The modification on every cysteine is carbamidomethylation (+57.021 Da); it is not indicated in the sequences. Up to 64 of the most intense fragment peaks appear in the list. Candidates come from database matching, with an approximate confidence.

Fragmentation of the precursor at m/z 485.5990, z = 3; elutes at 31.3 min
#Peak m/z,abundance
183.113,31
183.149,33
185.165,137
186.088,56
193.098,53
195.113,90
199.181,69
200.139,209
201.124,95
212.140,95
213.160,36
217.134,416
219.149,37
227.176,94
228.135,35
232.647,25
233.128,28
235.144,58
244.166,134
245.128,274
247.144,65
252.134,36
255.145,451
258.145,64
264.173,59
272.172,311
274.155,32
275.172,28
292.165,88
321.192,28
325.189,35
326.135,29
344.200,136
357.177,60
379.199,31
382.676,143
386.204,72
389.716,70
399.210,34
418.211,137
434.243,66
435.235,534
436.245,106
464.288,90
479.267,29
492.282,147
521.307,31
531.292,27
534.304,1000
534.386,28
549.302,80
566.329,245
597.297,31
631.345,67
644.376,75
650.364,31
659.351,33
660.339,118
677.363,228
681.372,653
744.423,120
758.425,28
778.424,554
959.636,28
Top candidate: KYSIGQPFVYPR [firm]
Modifications: none | Molecular formula: C70H103N17O17 | Calculated mass: 1453.7718 Da | Mass error: +2.3 ppm | Explained intensity: 72% | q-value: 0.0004 | Precursor neutral mass: 1453.775 Da | Specificity: one end was not made by the enzyme
Assignments:
ion	m/z
int(SI-H2O)	183.113
int(GQ)	186.088
int(SI)	201.124
int(PF-CO)	217.134
int(FV-CO)	219.149
int(PF)	245.128
int(FV)	247.144
y2-NH3	255.145
int(SIG)	258.145
a2	264.173
y2	272.172
b2-H2O	274.155
b2	292.165
int(PFV)	344.200
b3	379.199
int(SIGQ)	386.204
y6(2+)	389.716
y3-NH3	418.211
y3	435.235
a4	464.288
b4	492.282
a5	521.307
b5-H2O	531.292
y4	534.304
b5	549.302
b6-H2O	659.351
b6-NH3	660.339
b6	677.363
y5	681.372
y6	778.424

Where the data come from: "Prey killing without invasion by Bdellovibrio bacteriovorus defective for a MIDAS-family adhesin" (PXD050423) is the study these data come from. Recorded for this sample: organism: Escherichia coli prey with Bdellovibrio bacteriovorus predator; strain: B. bacteriovorus HD100 Δbd0875 on E. coli S17-1; material: empty bdelloplasts enriched by Percoll gradient; genotype: predator deletion of bd0875 (MIDAS adhesin). The digest was prepared with trypsin. Acquisition details: instrument Q Exactive, fragmentation HCD.